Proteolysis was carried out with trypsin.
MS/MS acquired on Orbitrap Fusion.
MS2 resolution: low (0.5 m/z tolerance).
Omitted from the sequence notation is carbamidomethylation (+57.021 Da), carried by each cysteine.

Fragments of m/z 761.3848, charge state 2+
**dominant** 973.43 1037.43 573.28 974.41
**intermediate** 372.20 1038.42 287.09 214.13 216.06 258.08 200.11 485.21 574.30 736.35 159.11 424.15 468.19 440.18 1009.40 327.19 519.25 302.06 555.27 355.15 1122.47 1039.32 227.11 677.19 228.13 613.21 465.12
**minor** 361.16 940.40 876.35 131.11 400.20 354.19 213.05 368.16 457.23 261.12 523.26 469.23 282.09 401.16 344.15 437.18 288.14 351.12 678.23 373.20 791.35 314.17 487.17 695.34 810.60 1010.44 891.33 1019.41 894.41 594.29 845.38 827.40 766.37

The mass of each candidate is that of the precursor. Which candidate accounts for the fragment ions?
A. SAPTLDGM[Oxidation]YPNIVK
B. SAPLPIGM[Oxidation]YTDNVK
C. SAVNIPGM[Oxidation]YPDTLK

Candidate C.

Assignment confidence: 0.99
Interpreted peaks:
- a2, 131.11
- b2, 159.11
- b3, 258.08
- a4 or y3-NH3, 344.15
- b4-H2O, 354.19
- b4-NH3, 355.15
- y3, 361.16
- b4, 372.20
- b4+i, 373.20
- a5, 457.23
- b5-NH3, 468.19
- b5, 485.21
- y9²⁺, 519.25
- y5-H2O, 555.27
- y5, 573.28
- y5+i, 574.30
- y6, 736.35
- y8, 940.40
- y9-H2O, 1019.41
- y9, 1037.43
- y9+i, 1038.42